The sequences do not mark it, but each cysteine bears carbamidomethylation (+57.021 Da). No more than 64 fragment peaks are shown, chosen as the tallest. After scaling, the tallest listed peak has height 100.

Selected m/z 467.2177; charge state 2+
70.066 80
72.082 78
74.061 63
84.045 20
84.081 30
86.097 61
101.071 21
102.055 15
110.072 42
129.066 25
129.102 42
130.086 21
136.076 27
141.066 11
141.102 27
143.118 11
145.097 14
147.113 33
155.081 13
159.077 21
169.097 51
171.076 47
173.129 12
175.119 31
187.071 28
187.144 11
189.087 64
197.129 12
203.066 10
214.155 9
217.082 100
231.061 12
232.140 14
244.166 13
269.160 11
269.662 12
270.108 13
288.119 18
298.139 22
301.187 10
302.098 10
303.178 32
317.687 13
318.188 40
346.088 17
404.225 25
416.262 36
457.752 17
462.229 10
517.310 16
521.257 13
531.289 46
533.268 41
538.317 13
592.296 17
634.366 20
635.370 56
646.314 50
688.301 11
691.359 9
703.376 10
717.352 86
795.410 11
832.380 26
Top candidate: DDDALAASR
Match confidence: 90%
Competing matches: none
Mods: none; Error: +1.0 ppm; Bonds covered: 5 of 8; Observed mass: 932.421 Da
Peaks accounted for:
immonium L/I 86.097
y1 175.119
a2 203.066
b2 231.061
b3 346.088
y4 404.225
y5 517.310
y7 703.376

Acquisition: The sample is from Methylocystis hydrogenophila. Sample conditions: strain: SC2; material: cells. Protease: trypsin. The instrument was Q Exactive.